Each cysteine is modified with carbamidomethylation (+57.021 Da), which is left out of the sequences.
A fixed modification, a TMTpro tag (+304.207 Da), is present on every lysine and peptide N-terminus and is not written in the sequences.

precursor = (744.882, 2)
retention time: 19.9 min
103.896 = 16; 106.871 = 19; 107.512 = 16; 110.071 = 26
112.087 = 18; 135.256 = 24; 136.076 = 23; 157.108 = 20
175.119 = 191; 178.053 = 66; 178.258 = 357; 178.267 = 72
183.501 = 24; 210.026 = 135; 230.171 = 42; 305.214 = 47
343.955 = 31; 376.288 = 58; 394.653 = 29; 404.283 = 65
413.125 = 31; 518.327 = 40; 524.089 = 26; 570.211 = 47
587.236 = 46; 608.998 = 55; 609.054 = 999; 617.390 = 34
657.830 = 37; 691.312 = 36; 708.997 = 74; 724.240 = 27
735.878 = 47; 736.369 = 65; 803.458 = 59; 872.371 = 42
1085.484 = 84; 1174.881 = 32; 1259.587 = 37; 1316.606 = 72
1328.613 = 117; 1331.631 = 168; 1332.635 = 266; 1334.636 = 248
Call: VNVEGVHCDR - 0.99
Formula: C55[13C]7H102N18[15N]2O20S
Intensity explained: 24%
Cleavages seen: 6 of 9
From protein: Laminin subunit alpha-2 (Lama2, Q60675)
Measured neutral mass: 1487.749 Da
Peaks accounted for: 110.071 (imm H), 112.087 (imm R-NH3), 157.108 (y1-H2O), 175.119 (y1), 305.214 (cleaved tag), 376.288 (a1), 404.283 (b1), 413.125 (internal HCD), 518.327 (b2), 570.211 (y4-NH3), 587.236 (y4), 617.390 (b3), 657.830 (b9²⁺), 735.878 (prec-H2O²⁺), 736.369 (prec-NH3²⁺), 803.458 (b5), 872.371 (y7), 1085.484 (y9)

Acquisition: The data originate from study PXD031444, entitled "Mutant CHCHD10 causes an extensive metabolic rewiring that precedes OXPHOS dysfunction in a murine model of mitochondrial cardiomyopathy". The analysed material came from Mus musculus. Sample details: material: heart. Digestion protease: trypsin. Fragmentation by HCD; spectra measured on Orbitrap Fusion Lumos.